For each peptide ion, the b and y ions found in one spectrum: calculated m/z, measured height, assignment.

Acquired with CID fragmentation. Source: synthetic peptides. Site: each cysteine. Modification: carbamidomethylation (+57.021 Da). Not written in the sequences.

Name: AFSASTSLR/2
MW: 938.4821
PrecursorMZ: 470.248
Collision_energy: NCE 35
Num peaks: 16
175.119 2 y1
219.113 28 b2
288.203 5 y2
306.145 11 b3
361.196 5 y7^2
375.235 9 y3
377.182 8 b4
434.730 5 y8^2
464.214 1 b5
476.283 10 y4
563.315 34 y5
565.262 4 b6
634.352 18 y6
652.294 1 b7
721.384 100 y7
765.378 1 b8

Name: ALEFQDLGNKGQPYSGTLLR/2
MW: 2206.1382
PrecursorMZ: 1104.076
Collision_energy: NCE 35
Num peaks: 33
401.287 1 y3
461.239 2 b4
502.335 5 y4
559.356 6 y5
589.298 2 b5
610.343 1 y11^2
646.388 9 y6
695.875 2 y13^2
704.325 8 b6
752.418 8 y14^2
809.452 6 y7
817.409 5 b7
824.902 2 b15^2
874.430 5 b8
906.504 100 y8
947.495 27 y17^2
988.473 5 b9
1012.016 11 y18^2
1017.021 2 b19^2
1034.563 13 y9
1068.558 1 y19^2
1091.584 47 y10
1116.568 2 b10
1173.590 6 b11
1219.679 16 y11
1301.648 34 b12
1333.722 10 y12
1390.744 36 y13
1503.828 31 y14
1561.765 3 b14
1618.855 10 y15
1648.797 2 b15
1746.913 3 y16

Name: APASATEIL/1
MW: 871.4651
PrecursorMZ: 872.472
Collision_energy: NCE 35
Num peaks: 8
327.166 3 b4
398.203 4 b5
475.276 1 y4
499.251 5 b6
628.294 39 b7
633.345 3 y6
741.378 100 b8
801.435 2 y8

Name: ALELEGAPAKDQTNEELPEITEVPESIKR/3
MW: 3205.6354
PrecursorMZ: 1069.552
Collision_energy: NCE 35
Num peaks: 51
314.171 2 b3
416.298 1 y3
427.255 2 b4
503.330 9 y4
529.796 2 y9^2
556.298 4 b5
586.338 5 y10^2
613.319 2 b6
632.373 1 y5
684.356 17 b7
699.385 57 y12^2
719.862 1 b14^2
729.425 82 y6
755.927 14 y13^2
781.409 2 b8
784.384 7 b15^2
820.449 3 y14^2
828.494 32 y7
848.905 15 b16^2
852.446 3 b9
884.970 6 y15^2
905.447 9 b17^2
941.991 2 y16^2
957.536 21 y8
980.541 2 b10
992.515 2 y17^2
1018.495 3 b19^2
1056.545 2 y18^2
1058.584 46 y9
1095.568 6 b11
1114.058 2 y19^2
1125.560 4 b21^2
1171.668 15 y10
1190.082 2 b22^2
1223.627 7 b12
1239.616 5 b23^2
1262.151 65 y22^2
1297.669 7 y23^2
1300.711 7 y11
1324.674 4 b13
1326.180 13 y24^2
1352.664 4 b25^2
1390.701 12 y25^2
1397.763 100 y12
1438.717 4 b14
1510.848 6 y13
1511.764 7 y27^2
1567.760 3 b15
1639.890 2 y14
1696.802 8 b16
1809.886 32 b17

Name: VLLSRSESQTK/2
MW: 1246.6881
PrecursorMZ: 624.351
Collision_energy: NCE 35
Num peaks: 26
213.160 21 b2
248.160 36 y2
326.244 4 b3
340.167 4 y6^2
376.219 5 y3
393.229 3 b7^2
418.217 4 y7^2
436.745 5 b8^2
461.733 8 y8^2
463.251 80 y4
500.775 11 b9^2
518.275 63 y9^2
551.299 11 b10^2
569.377 17 b5
574.817 37 y10^2
592.294 11 y5
656.409 8 b6
679.326 18 y6
785.452 100 b7
835.427 9 y7
872.484 30 b8
922.459 34 y8
1000.542 99 b9
1035.543 54 y9
1101.590 63 b10
1148.627 4 y10

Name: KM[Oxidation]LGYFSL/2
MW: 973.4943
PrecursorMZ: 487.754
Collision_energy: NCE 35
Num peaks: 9
219.134 56 y2
366.202 44 y3
389.222 22 b3
422.207 56 b7^2
586.287 11 y5
609.307 67 b5
699.371 11 y6
756.375 100 b6
843.407 78 b7

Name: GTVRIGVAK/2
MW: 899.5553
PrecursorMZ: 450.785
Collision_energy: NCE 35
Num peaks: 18
147.113 19 y1
159.076 2 b2
218.150 23 y2
317.218 4 y3
322.216 2 y6^2
342.214 2 b7^2
371.750 12 y7^2
374.240 9 y4
377.732 2 b8^2
414.246 13 b4
422.274 8 y8^2
487.324 11 y5
527.330 7 b5
584.352 11 b6
643.425 8 y6
683.420 70 b7
742.493 8 y7
754.457 100 b8

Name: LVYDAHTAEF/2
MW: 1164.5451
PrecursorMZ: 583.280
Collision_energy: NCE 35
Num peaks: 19
166.086 2 y1
213.160 18 b2
295.129 3 y2
376.223 3 b3
467.214 3 y4
477.204 11 y8^2
491.250 3 b4
500.740 26 b9^2
526.738 1 y9^2
562.287 2 b5
604.273 2 y5
675.310 5 y6
699.346 6 b6
790.337 12 y7
800.394 2 b7
871.431 15 b8
953.400 100 y8
1000.473 41 b9
1052.468 2 y9